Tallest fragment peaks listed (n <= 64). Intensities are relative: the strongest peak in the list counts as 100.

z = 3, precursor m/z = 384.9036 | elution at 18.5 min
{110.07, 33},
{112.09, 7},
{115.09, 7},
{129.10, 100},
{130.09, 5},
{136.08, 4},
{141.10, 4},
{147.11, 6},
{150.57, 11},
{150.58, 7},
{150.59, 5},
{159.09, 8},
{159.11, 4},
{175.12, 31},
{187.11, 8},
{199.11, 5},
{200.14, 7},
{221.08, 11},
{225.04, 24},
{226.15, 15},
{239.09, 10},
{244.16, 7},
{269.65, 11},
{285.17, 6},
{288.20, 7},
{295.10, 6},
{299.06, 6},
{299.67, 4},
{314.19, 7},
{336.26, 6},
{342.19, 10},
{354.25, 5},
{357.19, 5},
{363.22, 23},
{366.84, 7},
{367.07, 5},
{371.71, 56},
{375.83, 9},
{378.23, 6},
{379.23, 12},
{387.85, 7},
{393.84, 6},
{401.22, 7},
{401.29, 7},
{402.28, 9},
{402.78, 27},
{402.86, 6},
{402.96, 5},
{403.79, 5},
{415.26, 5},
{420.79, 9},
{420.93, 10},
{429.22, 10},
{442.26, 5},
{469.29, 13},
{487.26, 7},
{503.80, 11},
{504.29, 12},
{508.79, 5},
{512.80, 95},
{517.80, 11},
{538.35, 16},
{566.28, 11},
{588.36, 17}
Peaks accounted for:
  175.12 y1 +R
  288.20 y2 +L
  401.29 y3 +L
  538.35 y4 +H
  469.29 y7²⁺ +KRD
  512.80 y8²⁺ +S
  503.80 y8-H2O²⁺
  504.29 y8-NH3²⁺
  199.11 b2-NH3
  299.67 b5-NH3²⁺
  379.23 parent-NH3³⁺
  487.26 int. SKRD
  110.07 imm. H
  112.09 imm. R-NH3
Matches:
1. KSKRDHLLR	0.99
PTMs: none; Elemental formula: C49H89N19O13; Calculated mass: 1151.6887 Da; Share of listed intensity explained: 32%; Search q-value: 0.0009; Source protein: Protein ITPRID2 (ITPRID2, P28290); Organism: Homo sapiens

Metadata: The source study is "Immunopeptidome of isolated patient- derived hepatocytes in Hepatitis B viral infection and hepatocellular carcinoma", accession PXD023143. The sample was prepared from Homo sapiens. Sample details: extract: HLA-I bound peptides (immunoprecipitation). The peptides were measured without protease digestion. The spectra come from Orbitrap Fusion Lumos, and fragmentation was by HCD.